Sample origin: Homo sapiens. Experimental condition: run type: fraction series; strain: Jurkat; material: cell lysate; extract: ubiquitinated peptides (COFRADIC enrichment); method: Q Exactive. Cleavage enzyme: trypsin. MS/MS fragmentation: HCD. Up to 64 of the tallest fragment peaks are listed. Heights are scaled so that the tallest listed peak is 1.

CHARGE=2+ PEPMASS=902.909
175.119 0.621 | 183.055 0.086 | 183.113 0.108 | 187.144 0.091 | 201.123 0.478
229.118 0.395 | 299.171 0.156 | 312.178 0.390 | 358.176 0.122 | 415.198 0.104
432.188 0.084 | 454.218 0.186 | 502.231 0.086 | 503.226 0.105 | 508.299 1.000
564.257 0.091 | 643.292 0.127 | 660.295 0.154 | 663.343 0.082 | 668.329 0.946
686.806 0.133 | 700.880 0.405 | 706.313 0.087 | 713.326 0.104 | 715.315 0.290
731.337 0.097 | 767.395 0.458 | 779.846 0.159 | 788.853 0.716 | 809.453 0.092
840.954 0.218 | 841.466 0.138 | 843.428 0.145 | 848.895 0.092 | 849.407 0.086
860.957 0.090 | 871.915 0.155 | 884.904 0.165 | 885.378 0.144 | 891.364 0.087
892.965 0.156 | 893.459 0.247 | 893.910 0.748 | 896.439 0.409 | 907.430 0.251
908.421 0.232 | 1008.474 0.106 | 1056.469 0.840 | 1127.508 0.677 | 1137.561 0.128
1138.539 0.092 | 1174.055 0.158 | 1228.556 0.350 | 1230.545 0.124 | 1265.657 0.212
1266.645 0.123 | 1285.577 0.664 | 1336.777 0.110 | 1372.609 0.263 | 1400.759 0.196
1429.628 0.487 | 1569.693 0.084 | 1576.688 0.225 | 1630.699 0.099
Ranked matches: {"EVFGSGTAC(cam)Q(deam)VC(cam)PVHR": "high"}
Molecular formula: C75H117N23O25S2
Calculated mass: 1803.8032 Da
Matched intensity: 70%
Source protein: Branched-chain-amino-acid aminotransferase, mitochondrial (BCAT2, O15382)
Location: 334-349
Order not shown by the fragments: E1-V2, P13-V14
Matched peaks:
175.119 0.621 y_1+ | 183.055 0.086 ? | 183.113 0.108 ? | 187.144 0.091 ? | 201.123 0.478 a_2+
229.118 0.395 b_2+ | 299.171 0.156 ? | 312.178 0.390 y_2+ | 358.176 0.122 b_3-H2O+ | 415.198 0.104 b_4-H2O+
432.188 0.084 ? | 454.218 0.186 ? | 502.231 0.086 b_5-H2O+ | 503.226 0.105 ? | 508.299 1.000 y_4+
564.257 0.091 y_9++ | 643.292 0.127 y_11++ | 660.295 0.154 b_7-H2O+ | 663.343 0.082 ? | 668.329 0.946 y_5+
686.806 0.133 y_12++ | 700.880 0.405 ? | 706.313 0.087 y_13-H2O++ | 713.326 0.104 ? | 715.315 0.290 y_13++
731.337 0.097 b_8-H2O+ | 767.395 0.458 y_6+ | 779.846 0.159 y_14-H2O++ | 788.853 0.716 y_14++ | 809.453 0.092 ?
840.954 0.218 ? | 841.466 0.138 ? | 843.428 0.145 ? | 848.895 0.092 ? | 849.407 0.086 ?
860.957 0.090 ? | 871.915 0.155 ? | 884.904 0.165 ? | 885.378 0.144 ? | 891.364 0.087 b_9-H2O+
892.965 0.156 ? | 893.459 0.247 ? | 893.910 0.748 prec-H2O++ | 896.439 0.409 y_7+ | 907.430 0.251 ?
908.421 0.232 ? | 1008.474 0.106 ? | 1056.469 0.840 y_8+ | 1127.508 0.677 y_9+ | 1137.561 0.128 ?
1138.539 0.092 ? | 1174.055 0.158 ? | 1228.556 0.350 y_10+ | 1230.545 0.124 ? | 1265.657 0.212 ?
1266.645 0.123 ? | 1285.577 0.664 y_11+ | 1336.777 0.110 ? | 1372.609 0.263 y_12+ | 1400.759 0.196 ?
1429.628 0.487 y_13+ | 1569.693 0.084 ? | 1576.688 0.225 y_14+ | 1630.699 0.099 b_15+